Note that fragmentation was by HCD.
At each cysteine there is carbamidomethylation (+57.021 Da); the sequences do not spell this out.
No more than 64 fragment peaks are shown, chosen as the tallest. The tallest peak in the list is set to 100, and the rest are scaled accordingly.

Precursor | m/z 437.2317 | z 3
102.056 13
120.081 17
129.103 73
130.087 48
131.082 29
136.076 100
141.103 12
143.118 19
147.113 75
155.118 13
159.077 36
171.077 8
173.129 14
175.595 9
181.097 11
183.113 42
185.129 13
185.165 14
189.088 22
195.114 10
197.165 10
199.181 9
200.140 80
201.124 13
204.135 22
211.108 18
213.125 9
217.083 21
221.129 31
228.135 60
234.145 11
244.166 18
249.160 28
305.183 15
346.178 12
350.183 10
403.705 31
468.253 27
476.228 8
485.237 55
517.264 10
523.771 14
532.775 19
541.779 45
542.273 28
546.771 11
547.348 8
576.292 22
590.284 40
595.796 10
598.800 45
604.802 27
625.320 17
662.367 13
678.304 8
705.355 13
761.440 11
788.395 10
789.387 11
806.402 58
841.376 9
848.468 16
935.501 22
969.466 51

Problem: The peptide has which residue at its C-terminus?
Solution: Lysine, written K.

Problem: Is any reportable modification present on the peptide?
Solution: Modifications to report: none.

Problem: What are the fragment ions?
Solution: 147.113 -> y1 +K, 204.135 -> y2 +G, 305.183 -> y3 +T, 705.355 -> y6 +DRE, 806.402 -> y7 +T, 403.705 -> y7(2+), 969.466 -> y8 +Y, 485.237 -> y8(2+), 541.779 -> y9(2+) +L, 598.800 -> y10(2+) +N, 228.135 -> b2 +IN, 129.103 -> y1-18, 130.087 -> y1-17, 788.395 -> y7-18, 476.228 -> y8-18(2+), 532.775 -> y9-18(2+), 590.284 -> y10-17(2+), 211.108 -> b2-17, 200.140 -> a2, 131.082 -> internal TG-28, 159.077 -> internal TG, 189.088 -> internal TD-28, 217.083 -> internal TD, 102.056 -> immonium E, 136.076 -> immonium Y

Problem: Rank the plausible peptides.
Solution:
1) INLYTDRETGK	confident, 99%

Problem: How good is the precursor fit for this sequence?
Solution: Theoretical m/z = 437.2297, thus error = +4.5 ppm.

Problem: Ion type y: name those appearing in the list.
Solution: y1, y2, y3, y6, y7, y8, y9 and y10.

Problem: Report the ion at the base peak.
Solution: At m/z 136.076 the ion is immonium Y, which denotes the immonium ion of tyrosine.

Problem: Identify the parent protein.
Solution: RNA-binding protein FUS (FUS, P35637), residues 322 to 332.